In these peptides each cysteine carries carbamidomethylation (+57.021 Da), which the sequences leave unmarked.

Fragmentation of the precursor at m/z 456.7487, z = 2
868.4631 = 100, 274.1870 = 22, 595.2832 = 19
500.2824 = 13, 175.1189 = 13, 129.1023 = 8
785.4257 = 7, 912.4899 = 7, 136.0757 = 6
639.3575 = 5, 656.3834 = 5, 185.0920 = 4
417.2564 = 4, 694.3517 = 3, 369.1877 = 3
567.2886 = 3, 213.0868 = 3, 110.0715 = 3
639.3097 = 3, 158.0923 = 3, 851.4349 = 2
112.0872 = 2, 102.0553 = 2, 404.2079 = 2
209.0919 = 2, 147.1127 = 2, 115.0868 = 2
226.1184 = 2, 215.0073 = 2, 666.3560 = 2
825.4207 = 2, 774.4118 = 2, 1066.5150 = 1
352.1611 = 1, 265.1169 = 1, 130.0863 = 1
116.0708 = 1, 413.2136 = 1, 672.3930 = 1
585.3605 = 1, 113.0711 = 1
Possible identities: {"(+26.02)-TERPEVR": "80%"}
Peaks accounted for:
mz,ion
175.1189,y1
274.1870,y2
500.2824,y4
656.3834,y5
785.4257,y6
413.2136,b3
639.3097,b5
158.0923,y1-17
639.3575,y5-17
912.4899,parent
102.0553,imm. E
112.0872,imm. R-17

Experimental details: The origin of the sample is Nicotiana benthamiana. Recorded for this sample: material: leaf; extract: streptavidin-enriched biotinylated proteins; treatment: biotin labelling; method: Q Exactive HF, top7; pooled peak list. Digested with trypsin. Processing: isotope clusters collapsed and converted to charge 1; other peaks left as measured.